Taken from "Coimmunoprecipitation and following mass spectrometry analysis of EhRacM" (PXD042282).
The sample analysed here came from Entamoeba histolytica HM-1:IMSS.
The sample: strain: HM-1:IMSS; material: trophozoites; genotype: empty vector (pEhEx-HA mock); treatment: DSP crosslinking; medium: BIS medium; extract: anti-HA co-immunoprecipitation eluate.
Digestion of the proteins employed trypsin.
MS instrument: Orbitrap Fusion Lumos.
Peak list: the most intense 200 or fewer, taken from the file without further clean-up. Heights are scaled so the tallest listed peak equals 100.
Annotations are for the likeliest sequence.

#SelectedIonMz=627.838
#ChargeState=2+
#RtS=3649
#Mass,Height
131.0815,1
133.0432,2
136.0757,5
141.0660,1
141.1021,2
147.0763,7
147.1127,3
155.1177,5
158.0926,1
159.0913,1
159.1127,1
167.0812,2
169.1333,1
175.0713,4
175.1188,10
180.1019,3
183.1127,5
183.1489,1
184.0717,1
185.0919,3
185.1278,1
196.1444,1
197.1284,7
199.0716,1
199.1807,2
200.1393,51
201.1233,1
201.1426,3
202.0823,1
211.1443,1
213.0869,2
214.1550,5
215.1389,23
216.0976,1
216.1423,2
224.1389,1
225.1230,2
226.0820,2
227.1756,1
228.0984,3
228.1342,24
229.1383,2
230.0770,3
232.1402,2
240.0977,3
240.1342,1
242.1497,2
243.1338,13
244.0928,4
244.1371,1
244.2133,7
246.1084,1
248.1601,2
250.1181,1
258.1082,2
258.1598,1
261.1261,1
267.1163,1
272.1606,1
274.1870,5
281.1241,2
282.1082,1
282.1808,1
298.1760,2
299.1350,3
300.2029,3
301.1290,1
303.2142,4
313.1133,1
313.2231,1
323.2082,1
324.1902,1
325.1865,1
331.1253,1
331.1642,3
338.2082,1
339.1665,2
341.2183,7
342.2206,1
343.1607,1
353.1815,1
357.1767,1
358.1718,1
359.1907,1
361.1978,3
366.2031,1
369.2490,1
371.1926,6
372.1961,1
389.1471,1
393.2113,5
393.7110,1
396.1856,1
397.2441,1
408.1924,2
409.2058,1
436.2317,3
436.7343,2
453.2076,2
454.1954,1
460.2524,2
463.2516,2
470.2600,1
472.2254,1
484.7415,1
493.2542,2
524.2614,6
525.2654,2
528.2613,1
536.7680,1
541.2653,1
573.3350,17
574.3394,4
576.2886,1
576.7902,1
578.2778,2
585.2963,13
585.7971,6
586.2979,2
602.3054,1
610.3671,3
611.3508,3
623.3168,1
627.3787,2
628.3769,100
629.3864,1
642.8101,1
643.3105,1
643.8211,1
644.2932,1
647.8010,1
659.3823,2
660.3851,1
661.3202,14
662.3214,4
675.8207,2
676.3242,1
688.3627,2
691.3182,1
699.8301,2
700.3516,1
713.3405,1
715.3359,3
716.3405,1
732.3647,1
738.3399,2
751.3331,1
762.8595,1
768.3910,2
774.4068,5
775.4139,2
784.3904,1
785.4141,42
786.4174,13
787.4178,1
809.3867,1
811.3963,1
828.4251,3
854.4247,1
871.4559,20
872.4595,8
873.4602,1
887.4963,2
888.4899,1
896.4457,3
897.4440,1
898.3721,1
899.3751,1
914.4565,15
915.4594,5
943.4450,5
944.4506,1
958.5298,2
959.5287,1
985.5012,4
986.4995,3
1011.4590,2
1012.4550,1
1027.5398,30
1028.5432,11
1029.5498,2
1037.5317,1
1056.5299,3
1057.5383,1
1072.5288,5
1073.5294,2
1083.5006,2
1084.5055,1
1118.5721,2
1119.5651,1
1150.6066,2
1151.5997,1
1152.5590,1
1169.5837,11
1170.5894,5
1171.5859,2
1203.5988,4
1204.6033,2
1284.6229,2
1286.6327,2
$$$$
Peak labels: 175.1188 [y(1)+ +R] | 274.1870 [y(2)+ +V] | 460.2524 [y(4)+ +GE] | 573.3350 [y(5)+ +I] | 688.3627 [y(6)+ +D] | 785.4141 [y(7)+ +P] | 393.2113 [y(7)++] | 914.4565 [y(8)+ +E] | 1027.5398 [y(9)+ +L] | 228.1342 [b(2)+ +NI] | 341.2183 [b(3)+ +L] | 470.2600 [b(4)+ +E] | 158.0926 [y(1)-NH3+] | 768.3910 [y(7)-NH3+] | 896.4457 [y(8)-H2O+] | 323.2082 [b(3)-H2O+] | 324.1902 [b(3)-NH3+] | 200.1393 [a(2)+] | 313.2231 [a(3)+] | 185.0919 [PD-CO internal] | 199.1807 [IL-CO internal] | 213.0869 [PD internal] | 227.1756 [IL internal] | 201.1426 [a(2)+ M+1] | 229.1383 [b(2)+ M+1] | 342.2206 [b(3)+ M+1] | 393.7110 [y(7)++ M+1] | 574.3394 [y(5)+ M+1] | 786.4174 [y(7)+ M+1] | 787.4178 [y(7)+ M+2] | 897.4440 [y(8)-H2O+ M+1] | 915.4594 [y(8)+ M+1] | 1028.5432 [y(9)+ M+1] | 1029.5498 [y(9)+ M+2]
Best match: NILEPDIGEVR
Estimated confidence: 0.99
Alternatives: none in contention
Chemical formula: C54H91N15O19 | Intensity explained: 35% | Bond coverage: 8 of 10 | From protein: Calpain large subunit domain III containing protein (EHI_146330, C4M9C0) | Position in protein: 116-126 | Measured neutral mass: 1253.661 Da | Order not fixed by the main ion series: N1-I2, G8-E9
Probable second peptide in the scan: LEQINDPSNPIHYWR [z=3] - 243.1338 [b(2)+] | 361.1978 [y(2)+] | 371.1926 [b(3)+] | 524.2614 [y(3)+] | 661.3202 [y(4)+] | 774.4068 [y(5)+] | 871.4559 [y(6)+] | 985.5012 [y(7)+] | 1072.5288 [y(8)+] | 1169.5837 [y(9)+]